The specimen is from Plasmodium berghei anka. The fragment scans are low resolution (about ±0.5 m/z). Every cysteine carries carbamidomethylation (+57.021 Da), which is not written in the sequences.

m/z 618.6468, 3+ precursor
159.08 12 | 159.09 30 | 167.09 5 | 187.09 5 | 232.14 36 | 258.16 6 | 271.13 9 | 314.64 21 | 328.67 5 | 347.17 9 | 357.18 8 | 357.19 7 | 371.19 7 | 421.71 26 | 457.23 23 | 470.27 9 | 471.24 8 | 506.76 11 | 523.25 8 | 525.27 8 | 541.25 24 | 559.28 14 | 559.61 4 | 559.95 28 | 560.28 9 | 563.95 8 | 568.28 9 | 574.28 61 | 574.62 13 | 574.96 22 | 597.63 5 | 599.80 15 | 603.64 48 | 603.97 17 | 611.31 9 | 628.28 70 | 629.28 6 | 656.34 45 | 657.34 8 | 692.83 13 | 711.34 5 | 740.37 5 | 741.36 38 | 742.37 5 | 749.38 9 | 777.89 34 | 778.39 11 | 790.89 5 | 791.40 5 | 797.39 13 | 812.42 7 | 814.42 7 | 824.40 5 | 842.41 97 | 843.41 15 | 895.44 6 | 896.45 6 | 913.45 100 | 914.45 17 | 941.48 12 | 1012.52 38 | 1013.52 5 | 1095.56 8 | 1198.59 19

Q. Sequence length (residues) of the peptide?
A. 15 residues.

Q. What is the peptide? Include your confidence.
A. NIENKIMDDT[+79.9663]LLLNK
Conf.: 0.95

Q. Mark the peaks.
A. 692.83 -> y_11++, 749.38 -> y_12++, 797.39 -> b_13++, 470.27 -> y_4-NH3+, 457.23 -> y_8-H3PO4++, 740.37 -> y_12-H2O++, 941.48 -> b_8-NH3+

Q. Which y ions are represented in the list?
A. y11 and y12.

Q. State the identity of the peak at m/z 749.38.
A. m/z 749.38: y_12++, the last 12 residues (NKIMDDTLLLNK), charge 2+.

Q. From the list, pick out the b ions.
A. b13.